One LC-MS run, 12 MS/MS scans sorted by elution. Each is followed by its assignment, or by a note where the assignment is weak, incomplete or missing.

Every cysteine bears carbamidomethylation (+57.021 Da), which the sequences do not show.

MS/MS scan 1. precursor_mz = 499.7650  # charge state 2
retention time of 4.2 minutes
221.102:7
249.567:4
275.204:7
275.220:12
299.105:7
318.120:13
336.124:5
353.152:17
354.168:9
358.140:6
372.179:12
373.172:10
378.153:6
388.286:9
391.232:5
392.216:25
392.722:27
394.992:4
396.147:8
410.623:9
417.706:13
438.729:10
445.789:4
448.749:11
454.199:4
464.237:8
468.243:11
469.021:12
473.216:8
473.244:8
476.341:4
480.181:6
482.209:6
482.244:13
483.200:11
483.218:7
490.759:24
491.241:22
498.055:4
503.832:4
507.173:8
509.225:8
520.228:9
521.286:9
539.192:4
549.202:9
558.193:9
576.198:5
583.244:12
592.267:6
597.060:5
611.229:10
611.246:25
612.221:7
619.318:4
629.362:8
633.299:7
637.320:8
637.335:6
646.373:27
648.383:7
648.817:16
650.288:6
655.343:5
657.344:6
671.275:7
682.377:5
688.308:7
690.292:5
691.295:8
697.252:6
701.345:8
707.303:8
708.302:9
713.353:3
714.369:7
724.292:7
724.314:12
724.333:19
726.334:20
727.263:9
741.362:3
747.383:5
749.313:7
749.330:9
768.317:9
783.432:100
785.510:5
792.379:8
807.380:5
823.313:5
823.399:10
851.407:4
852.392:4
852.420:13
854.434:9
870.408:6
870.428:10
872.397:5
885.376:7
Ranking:
1. SQHEELKK: good
What each peak is: 275.204 (y2), 336.124 (b3-17), 353.152 (b3), 388.286 (y3), 392.216 (y6^2+), 396.147 (int HEE), 417.706 (b7-18^2+), 490.759 (precursor-18^2+), 491.241 (precursor-17^2+), 583.244 (a5), 611.246 (b5), 629.362 (y5-17), 646.373 (y5), 707.303 (b6-17), 724.333 (b6), 783.432 (y6), 852.420 (b7)

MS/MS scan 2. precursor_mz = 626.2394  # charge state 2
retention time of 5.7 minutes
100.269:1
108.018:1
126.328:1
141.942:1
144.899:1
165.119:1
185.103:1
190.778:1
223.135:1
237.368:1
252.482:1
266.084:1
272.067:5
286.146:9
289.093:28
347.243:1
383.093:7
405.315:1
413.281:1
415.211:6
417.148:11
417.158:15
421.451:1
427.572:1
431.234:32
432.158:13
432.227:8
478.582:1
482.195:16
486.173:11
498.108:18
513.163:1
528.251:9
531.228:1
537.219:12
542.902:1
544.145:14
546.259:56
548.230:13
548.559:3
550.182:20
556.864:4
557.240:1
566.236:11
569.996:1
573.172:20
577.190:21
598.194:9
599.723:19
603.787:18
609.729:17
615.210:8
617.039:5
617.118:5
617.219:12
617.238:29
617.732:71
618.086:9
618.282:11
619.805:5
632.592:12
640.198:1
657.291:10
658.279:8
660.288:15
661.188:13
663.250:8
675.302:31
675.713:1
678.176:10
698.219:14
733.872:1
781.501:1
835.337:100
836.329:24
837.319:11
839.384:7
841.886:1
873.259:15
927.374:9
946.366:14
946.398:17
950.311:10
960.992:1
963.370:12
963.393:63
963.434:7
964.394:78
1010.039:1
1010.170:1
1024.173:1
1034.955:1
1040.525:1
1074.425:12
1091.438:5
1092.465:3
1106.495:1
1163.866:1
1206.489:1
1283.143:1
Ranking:
1. CQQCEDQQR: firm
What each peak is: 272.067 (b2-17), 286.146 (y2-17), 289.093 (b2), 417.158 (b3), 431.234 (y3), 482.195 (y7^2+), 528.251 (y4-18), 537.219 (y8-18^2+), 546.259 (y4), 577.190 (b4), 617.238 (precursor-18^2+), 617.732 (precursor-17^2+), 657.291 (y5-18), 658.279 (y5-17), 675.302 (y5), 835.337 (y6), 946.366 (y7-17), 963.393 (y7), 1074.425 (y8-17), 1091.438 (y8)

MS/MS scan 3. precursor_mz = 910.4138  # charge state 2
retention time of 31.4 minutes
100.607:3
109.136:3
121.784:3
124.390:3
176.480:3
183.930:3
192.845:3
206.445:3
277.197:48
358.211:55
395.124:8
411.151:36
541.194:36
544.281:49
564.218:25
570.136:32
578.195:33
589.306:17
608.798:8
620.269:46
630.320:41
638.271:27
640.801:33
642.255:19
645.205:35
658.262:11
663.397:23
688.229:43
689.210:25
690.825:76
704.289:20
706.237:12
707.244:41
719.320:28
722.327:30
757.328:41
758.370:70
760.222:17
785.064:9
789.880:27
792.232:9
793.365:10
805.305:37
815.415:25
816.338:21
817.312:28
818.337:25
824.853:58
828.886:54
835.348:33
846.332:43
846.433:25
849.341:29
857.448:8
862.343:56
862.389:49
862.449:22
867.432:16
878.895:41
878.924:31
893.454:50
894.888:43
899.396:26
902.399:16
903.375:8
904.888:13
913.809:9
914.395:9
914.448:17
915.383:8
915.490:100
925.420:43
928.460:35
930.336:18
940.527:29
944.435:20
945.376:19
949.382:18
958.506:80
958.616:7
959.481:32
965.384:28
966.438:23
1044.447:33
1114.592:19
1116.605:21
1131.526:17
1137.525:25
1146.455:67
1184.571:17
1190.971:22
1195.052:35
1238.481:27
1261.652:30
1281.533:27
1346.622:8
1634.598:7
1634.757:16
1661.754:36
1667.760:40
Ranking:
1. EDQWM[Oxidation]GVTVQSQGPGGK: good
What each peak is: 358.211 (y4), 541.194 (b4-18), 630.320 (y7), 642.255 (b5-64), 688.229 (b5-18), 689.210 (b5-17), 706.237 (b5), 758.370 (y8), 857.448 (y9), 862.343 (b7), 899.396 (b8-64), 945.376 (b8-18), 958.506 (y10), 1044.447 (b9-18), 1114.592 (y12)

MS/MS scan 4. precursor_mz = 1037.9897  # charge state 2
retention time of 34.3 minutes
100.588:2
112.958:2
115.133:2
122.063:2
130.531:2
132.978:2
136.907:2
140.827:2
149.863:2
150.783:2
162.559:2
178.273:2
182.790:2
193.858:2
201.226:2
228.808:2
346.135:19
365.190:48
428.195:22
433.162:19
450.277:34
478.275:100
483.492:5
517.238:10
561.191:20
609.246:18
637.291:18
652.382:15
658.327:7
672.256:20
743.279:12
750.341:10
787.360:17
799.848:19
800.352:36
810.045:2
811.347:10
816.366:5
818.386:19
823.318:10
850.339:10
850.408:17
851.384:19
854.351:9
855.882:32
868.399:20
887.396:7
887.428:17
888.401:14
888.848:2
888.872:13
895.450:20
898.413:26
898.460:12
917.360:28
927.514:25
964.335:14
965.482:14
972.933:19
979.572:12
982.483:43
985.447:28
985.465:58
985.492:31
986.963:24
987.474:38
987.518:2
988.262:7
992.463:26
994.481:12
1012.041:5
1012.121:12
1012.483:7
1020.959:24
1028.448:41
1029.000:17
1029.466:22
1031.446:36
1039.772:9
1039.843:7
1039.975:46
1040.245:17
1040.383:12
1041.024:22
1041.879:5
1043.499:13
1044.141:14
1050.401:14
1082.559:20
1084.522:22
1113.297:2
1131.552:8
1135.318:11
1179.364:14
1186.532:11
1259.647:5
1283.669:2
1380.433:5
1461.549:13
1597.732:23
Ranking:
1. GGHILPCQEPAQNTFYSR: tentative
What each peak is: 365.190 (b4), 450.277 (a5), 478.275 (b5), 787.360 (y6), 855.882 (y14^2+), 898.413 (y7-17), 992.463 (b9), 1029.000 (precursor-18^2+), 1029.466 (precursor-17^2+), 1597.732 (y13)

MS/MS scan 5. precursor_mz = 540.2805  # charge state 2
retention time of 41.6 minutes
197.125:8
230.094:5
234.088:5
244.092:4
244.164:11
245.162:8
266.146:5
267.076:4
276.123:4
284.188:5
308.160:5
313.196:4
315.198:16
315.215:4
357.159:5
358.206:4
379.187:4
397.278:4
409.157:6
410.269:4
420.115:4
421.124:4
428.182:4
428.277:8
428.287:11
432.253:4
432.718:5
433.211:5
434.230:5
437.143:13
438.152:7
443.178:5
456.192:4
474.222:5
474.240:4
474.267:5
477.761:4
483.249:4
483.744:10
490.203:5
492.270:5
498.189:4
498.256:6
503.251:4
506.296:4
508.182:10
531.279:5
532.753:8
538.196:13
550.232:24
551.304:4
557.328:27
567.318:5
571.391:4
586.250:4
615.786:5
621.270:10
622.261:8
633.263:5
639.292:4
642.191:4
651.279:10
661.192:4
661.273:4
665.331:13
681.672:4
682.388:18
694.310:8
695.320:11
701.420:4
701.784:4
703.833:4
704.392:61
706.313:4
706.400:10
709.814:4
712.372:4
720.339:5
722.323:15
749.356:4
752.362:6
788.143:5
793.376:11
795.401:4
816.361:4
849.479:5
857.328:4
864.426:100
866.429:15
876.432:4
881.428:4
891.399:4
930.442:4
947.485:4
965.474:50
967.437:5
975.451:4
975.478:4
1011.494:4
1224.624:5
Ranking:
1. LTCFELAPK picked at isotope +1: good
What each peak is: 197.125 (b2-18), 244.164 (y2), 315.198 (y3), 357.159 (b3-18), 428.287 (y4), 432.718 (y7^2+), 474.240 (y8-18^2+), 538.196 (int TCFE), 550.232 (int CFEL), 557.328 (y5), 633.263 (b5-18), 651.279 (b5), 704.392 (y6), 864.426 (y7), 965.474 (y8)

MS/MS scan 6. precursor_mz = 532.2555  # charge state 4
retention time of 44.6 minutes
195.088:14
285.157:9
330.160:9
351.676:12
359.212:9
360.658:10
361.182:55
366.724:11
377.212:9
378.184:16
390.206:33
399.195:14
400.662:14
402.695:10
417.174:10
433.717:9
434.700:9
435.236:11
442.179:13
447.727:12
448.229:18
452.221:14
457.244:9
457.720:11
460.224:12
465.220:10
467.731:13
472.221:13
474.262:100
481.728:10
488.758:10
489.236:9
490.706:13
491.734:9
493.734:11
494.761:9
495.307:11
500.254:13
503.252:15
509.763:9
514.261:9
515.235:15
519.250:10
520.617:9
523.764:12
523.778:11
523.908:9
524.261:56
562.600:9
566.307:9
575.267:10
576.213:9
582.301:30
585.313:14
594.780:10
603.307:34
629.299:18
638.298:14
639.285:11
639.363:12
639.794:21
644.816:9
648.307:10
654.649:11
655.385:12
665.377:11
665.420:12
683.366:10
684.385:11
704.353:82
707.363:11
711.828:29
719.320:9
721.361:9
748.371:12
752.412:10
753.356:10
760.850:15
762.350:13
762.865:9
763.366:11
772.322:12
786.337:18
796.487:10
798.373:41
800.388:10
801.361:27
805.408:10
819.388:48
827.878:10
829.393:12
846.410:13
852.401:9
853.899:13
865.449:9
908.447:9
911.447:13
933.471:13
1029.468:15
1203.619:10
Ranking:
1. FSGIDEHGHLTIDTELEGR: good
What each peak is: 361.182 (y3), 457.244 (y4-17), 474.262 (y4), 490.706 (b9^2+), 603.307 (y5), 704.353 (y6), 711.828 (b13^2+), 753.356 (b14-18^2+), 762.350 (b14^2+), 786.337 (b7), 801.361 (y7-18), 819.388 (y7), 852.401 (y15-18^2+)

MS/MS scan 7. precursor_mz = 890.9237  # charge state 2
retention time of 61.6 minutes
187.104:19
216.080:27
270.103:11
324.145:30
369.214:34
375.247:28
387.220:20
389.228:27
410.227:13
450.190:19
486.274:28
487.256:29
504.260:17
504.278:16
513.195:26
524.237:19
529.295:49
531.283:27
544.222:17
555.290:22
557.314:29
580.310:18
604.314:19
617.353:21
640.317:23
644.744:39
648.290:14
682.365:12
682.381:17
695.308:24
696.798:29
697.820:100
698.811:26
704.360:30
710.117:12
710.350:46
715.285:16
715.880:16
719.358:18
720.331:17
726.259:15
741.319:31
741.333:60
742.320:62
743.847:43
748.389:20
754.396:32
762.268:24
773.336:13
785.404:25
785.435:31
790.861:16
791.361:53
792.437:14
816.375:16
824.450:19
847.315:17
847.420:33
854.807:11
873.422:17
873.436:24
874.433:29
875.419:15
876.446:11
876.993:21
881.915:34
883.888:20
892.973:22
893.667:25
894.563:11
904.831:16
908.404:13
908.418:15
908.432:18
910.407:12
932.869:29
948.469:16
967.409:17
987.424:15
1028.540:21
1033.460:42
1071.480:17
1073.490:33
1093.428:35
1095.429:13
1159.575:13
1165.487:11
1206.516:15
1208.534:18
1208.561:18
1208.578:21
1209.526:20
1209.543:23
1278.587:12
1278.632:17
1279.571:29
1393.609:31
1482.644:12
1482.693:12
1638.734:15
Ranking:
1. SLVSWHYCMIDIEK: firm
What each peak is: 369.214 (b4-18), 387.220 (b4), 504.260 (y4), 555.290 (b5-18), 617.353 (y5), 682.365 (a6), 696.798 (b11^2+), 697.820 (y10^2+), 710.350 (b6), 741.333 (y11^2+), 748.389 (y6), 790.861 (y12^2+), 847.420 (y13^2+), 873.422 (b7), 881.915 (precursor-18^2+), 908.418 (y7), 1033.460 (b8), 1071.480 (y8), 1208.534 (y9), 1209.526 (y9 isotope)

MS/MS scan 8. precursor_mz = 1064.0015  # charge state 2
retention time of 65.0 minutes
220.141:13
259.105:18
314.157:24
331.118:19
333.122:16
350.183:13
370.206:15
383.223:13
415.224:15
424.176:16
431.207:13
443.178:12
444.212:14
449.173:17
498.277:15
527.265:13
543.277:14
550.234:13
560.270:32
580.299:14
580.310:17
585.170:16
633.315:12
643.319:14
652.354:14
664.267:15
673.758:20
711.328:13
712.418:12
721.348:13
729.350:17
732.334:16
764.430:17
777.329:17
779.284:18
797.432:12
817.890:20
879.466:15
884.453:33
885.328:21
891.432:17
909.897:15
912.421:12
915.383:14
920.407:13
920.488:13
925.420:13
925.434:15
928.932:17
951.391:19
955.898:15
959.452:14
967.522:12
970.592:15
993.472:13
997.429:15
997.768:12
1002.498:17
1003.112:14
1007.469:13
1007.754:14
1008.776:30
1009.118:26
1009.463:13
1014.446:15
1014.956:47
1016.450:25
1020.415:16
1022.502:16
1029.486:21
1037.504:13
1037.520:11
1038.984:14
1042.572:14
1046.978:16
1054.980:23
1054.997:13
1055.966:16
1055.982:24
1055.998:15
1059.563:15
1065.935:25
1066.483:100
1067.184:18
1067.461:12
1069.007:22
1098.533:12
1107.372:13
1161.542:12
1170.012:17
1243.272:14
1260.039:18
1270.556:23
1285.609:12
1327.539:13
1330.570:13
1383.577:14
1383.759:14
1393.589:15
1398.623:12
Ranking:
1. VPTSNTEGGWSCSLAEYIR: good
What each peak is: 580.310 (y4), 711.328 (b7-18), 729.350 (b7), 764.430 (y6), 993.472 (y8-18), 1014.446 (y18^2+), 1054.997 (precursor-18^2+), 1098.533 (y9), 1398.623 (y12)

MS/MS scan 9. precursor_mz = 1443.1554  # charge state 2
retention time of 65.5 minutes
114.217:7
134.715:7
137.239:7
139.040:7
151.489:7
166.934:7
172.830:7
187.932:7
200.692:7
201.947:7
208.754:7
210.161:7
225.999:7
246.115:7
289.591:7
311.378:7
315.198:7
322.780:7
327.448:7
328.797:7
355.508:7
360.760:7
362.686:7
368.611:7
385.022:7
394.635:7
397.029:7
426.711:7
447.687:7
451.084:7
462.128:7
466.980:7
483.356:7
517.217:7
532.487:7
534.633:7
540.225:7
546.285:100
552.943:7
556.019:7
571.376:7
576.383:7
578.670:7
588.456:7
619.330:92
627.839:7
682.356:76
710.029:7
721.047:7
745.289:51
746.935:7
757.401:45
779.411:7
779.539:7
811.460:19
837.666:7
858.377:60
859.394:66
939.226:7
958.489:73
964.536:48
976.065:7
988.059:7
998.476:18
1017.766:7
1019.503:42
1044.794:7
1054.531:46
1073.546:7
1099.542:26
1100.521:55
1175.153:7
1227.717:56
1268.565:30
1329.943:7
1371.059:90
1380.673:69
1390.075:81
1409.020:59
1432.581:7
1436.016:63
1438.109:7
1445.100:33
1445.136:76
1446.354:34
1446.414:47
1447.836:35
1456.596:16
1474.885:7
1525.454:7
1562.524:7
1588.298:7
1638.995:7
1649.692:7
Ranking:
1. LENEGDSLLQTQACLCYICAGNVEK: tentative
What each peak is: 546.285 (y5), 745.289 (b7), 858.377 (b8), 1099.542 (b10)

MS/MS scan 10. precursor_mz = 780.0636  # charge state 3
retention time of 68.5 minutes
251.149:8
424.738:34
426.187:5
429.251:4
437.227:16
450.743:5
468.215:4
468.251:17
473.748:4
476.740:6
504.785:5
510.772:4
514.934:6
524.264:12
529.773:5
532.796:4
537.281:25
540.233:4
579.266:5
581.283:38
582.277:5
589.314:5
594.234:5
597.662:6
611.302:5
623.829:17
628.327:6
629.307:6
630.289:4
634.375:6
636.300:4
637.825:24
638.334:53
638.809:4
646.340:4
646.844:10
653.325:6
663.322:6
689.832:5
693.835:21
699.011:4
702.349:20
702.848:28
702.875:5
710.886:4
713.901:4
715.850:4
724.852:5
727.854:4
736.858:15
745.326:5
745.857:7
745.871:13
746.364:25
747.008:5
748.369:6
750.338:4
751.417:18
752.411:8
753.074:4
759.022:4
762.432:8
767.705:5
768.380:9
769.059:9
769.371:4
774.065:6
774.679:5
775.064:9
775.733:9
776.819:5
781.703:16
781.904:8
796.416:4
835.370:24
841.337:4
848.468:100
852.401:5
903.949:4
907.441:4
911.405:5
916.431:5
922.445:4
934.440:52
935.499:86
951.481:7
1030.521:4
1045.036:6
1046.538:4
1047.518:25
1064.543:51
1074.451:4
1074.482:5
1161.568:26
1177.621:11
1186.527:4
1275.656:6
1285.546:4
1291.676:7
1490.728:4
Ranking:
1. KGVEFPM[Oxidation]ADLDALSPIHTPQR: tentative
What each peak is: 424.738 (y7^2+), 468.251 (y8^2+), 638.334 (y5), 693.835 (b13-17^2+), 702.349 (b13^2+), 702.848 (b13^2+ isotope), 736.858 (b14-18^2+), 745.857 (b14^2+), 751.417 (y6), 774.065 (precursor-18^3+), 848.468 (y7), 935.499 (y8), 1490.728 (b14)

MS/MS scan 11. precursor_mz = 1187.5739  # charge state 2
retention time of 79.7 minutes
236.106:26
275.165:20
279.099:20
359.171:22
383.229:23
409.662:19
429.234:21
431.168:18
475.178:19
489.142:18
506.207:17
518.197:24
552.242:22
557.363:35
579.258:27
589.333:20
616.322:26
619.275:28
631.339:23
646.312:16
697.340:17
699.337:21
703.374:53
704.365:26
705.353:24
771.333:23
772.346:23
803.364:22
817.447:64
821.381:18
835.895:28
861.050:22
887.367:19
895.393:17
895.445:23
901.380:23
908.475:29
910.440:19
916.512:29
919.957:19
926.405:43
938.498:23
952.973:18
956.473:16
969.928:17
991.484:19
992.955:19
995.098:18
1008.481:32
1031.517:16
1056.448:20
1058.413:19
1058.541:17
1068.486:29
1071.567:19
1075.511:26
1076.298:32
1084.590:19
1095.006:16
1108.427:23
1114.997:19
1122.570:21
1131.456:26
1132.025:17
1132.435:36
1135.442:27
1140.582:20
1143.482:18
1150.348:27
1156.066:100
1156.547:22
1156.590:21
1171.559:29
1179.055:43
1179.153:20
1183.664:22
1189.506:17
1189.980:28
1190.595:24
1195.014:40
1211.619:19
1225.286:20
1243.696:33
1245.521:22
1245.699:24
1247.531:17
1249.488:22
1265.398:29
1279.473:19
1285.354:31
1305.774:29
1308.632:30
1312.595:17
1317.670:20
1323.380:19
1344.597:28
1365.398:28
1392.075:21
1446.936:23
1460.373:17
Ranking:
1. LKAEDFIVDVINMDYGM[Oxidation]QEK: good
What each peak is: 704.365 (b6), 771.333 (y6), 817.447 (b7), 835.895 (y14^2+), 916.512 (b8), 1131.456 (y9), 1179.055 (precursor-17^2+), 1243.696 (b11)

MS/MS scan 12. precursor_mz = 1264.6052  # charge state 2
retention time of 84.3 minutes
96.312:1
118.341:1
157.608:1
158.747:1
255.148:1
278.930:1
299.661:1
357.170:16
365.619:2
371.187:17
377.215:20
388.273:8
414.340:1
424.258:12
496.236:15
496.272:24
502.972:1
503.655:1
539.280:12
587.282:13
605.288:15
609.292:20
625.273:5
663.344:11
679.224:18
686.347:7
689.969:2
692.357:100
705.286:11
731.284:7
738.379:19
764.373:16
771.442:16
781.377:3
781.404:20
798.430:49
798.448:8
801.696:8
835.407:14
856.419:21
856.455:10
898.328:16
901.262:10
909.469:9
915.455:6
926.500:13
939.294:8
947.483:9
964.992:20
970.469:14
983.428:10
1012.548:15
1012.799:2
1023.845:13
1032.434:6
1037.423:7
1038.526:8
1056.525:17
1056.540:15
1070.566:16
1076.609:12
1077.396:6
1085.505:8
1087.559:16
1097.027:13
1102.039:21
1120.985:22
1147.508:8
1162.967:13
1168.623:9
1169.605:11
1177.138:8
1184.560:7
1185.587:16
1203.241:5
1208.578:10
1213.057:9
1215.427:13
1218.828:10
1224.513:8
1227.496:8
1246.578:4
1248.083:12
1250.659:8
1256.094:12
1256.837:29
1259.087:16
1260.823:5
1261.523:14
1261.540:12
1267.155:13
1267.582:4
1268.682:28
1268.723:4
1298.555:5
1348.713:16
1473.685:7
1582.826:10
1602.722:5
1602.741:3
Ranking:
1. NLELSQIQEIVDCMYPVEYGK: good
What each peak is: 357.170 (b3), 496.236 (y4), 539.280 (b5-18), 692.357 (y6), 781.404 (b7-17), 798.430 (b7), 909.469 (b8-17), 926.500 (b8), 1038.526 (b9-17), 1168.623 (b10), 1250.659 (b11-17), 1256.094 (precursor-17^2+), 1261.523 (y10), 1473.685 (y12), 1602.722 (y13)

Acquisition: The sample comes from Homo sapiens. Sample details: material: esophagogastric junction tissue. The proteins underwent trypsin digestion. Source instrument: autoflex.